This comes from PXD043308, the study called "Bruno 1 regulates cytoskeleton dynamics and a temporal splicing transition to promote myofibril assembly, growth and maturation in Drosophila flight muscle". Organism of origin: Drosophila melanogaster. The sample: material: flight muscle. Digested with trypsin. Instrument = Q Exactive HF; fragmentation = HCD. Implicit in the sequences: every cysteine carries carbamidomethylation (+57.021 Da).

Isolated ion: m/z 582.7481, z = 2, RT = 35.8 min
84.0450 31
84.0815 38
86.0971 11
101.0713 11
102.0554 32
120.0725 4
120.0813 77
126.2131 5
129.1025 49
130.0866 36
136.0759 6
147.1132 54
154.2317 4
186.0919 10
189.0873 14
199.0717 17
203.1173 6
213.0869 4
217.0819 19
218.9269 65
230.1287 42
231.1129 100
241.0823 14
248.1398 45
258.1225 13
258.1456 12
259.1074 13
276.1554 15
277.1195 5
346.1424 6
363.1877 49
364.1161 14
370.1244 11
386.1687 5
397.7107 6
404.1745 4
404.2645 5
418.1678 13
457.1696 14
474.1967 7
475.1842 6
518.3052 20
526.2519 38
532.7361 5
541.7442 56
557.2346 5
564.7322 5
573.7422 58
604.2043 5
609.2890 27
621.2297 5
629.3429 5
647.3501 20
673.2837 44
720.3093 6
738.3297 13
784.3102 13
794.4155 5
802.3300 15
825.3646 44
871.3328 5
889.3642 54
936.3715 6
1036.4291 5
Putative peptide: QFSEM(ox)YSEK
Probability correct: 99%
Monoisotopic mass: 1163.4805 Da
Mass error: +1.0 ppm
Backbone bonds with an ion: 8 of 8
Organism: Drosophila melanogaster
Measured neutral mass: 1163.482 Da
Fragment ions: 147.1132 -> y1+; 276.1554 -> y2+; 363.1877 -> y3+; 526.2519 -> y4+; 673.2837 -> y5+; 802.3300 -> y6+; 889.3642 -> y7+; 1036.4291 -> y8+; 129.1025 -> y1-H2O+; 130.0866 -> y1-NH3+; 258.1456 -> y2-H2O+; 609.2890 -> y5-CH4SO+; 738.3297 -> y6-CH4SO+; 825.3646 -> y7-CH4SO+; 258.1225 -> b2-H2O+; 259.1074 -> b2-NH3+; 346.1424 -> b3-NH3+; 474.1967 -> b4-H2O+; 475.1842 -> b4-NH3+; 621.2297 -> b5-H2O+; 871.3328 -> b7-H2O+; 101.0713 -> a1+; 248.1398 -> a2+; 573.7422 -> p-H2O++; 189.0873 -> int SE-CO; 199.0717 -> int SE-H2O; 217.0819 -> int SE; 364.1161 -> int SEM(ox); 84.0450 -> imm(E-H2O); 84.0815 -> imm(K-NH3); 102.0554 -> imm(E); 120.0813 -> imm(F); 136.0759 -> imm(Y)